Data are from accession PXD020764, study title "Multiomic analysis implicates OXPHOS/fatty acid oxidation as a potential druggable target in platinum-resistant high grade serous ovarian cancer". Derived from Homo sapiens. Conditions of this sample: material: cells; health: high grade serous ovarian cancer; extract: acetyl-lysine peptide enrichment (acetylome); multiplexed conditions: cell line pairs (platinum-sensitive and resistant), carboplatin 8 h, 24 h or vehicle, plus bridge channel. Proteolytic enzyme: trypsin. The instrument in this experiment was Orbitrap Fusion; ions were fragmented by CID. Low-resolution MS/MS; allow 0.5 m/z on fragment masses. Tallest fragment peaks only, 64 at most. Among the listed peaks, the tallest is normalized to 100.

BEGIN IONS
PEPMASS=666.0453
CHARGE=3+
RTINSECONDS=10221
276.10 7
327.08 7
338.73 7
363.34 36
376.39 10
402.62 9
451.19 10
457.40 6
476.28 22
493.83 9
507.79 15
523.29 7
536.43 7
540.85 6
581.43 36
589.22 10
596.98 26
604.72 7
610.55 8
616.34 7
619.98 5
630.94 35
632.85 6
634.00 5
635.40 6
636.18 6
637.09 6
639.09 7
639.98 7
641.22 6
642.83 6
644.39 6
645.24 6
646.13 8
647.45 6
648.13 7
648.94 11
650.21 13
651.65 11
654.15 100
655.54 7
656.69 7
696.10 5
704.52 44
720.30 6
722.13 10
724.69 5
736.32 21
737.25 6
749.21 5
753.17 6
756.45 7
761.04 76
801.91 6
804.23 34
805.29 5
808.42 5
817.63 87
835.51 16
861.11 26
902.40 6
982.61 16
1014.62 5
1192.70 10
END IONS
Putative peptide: [TMT6plex]-NFGQQPIFVFLLSTR
Confidence: secure
Modifications: a TMT 6/10/11-plex tag on the N-terminus; Formula: C92[13C]4H147N22[15N]O23; Calculated monoisotopic mass: 1995.1145 Da; Mass error: -0.2 ppm; Matched intensity: 58%; Bonds covered: 9 of 14
Peaks accounted for:
mz,ion
276.10,y2
363.34,y3
451.19,b6++
476.28,y4
507.79,b7++
581.43,b8++
589.22,y5
596.98,y10++
630.94,b9++
704.52,b10++
736.32,y6
737.25,y6 isotope
761.04,b11++
804.23,b5
805.29,b5 isotope
817.63,b12++
835.51,y7
861.11,b13++
982.61,y8
1014.62,b7
1192.70,y10